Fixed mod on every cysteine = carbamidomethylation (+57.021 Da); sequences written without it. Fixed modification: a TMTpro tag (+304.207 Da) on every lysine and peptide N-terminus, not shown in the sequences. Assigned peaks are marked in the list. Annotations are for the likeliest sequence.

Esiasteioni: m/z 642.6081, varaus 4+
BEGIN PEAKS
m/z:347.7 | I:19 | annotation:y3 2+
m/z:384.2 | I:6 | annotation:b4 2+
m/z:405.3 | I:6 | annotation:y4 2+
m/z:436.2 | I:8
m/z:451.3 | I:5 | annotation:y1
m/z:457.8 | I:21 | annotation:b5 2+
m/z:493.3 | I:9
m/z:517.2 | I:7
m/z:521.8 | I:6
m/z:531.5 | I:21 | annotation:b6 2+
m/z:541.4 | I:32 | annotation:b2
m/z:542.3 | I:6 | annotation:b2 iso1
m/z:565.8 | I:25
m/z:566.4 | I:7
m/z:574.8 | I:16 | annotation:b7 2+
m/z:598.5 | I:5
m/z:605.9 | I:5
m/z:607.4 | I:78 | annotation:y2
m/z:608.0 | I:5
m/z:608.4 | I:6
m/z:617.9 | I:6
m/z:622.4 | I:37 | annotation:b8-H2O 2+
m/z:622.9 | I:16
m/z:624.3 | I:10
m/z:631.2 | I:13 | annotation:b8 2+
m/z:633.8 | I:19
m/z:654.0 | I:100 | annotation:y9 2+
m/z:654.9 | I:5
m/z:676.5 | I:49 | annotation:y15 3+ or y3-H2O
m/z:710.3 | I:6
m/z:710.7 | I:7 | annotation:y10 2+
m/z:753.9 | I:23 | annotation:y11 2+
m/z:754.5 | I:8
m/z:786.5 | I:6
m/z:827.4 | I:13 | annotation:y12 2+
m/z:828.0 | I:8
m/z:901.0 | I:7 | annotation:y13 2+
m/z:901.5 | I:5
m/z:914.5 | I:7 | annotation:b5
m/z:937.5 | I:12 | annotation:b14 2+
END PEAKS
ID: HVPEFFSLPTAIDN[+0.9840]SRK
P(correct): 98%
Calculated mass: 2566.4041 Da
Precursor mass error: -0.3 ppm
Share of listed intensity explained: 74%
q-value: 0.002
Protein's organism: Streptomyces formicae
Precursor neutral mass: 2566.403 Da
Residues the ladder does not order: H1-V2, P3-E4, P9-D13

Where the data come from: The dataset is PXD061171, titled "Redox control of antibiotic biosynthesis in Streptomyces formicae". Species of origin: Streptomyces formicae. Recorded for this sample: material: whole-cell biomass; medium: SFM agar; time: 5 days growth. Enzymatic digestion was performed using trypsin. MS2 spectra: CID, acquired on Orbitrap Eclipse. Fragment tolerance: 0.5 m/z.